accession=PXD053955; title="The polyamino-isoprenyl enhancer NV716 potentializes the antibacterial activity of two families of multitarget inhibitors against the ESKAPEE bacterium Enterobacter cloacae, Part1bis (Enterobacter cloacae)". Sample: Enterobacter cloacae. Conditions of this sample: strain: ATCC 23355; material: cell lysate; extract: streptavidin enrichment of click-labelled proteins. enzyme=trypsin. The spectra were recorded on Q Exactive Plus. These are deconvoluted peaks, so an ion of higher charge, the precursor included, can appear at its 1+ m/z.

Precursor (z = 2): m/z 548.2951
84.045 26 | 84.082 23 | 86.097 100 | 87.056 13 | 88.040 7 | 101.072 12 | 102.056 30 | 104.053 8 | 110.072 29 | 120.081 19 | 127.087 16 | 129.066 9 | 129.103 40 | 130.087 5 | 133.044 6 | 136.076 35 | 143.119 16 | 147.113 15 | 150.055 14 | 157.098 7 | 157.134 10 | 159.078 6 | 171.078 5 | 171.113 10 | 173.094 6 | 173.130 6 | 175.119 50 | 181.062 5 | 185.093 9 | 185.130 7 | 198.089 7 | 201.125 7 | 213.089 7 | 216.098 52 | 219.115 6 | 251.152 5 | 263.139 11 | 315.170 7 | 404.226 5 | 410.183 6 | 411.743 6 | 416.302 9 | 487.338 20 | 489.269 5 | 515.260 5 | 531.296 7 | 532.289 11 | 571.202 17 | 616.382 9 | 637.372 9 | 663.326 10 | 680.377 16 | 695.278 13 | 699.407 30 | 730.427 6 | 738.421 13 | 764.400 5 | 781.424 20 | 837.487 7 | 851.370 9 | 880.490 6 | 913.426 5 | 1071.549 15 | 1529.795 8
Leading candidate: TNVTGSAK(carb)FK - 0.40
Peaks accounted for:
* 147.113 = y1
* 680.377 = y6
* 781.424 = y7
* 880.490 = y8
* 216.098 = b2
* 315.170 = b3
* 129.103 = y1-H2O
* 130.087 = y1-NH3
* 764.400 = y7-NH3
* 198.089 = b2-H2O
* 84.082 = imm(K-NH3)
* 87.056 = imm(N)
* 120.081 = imm(F)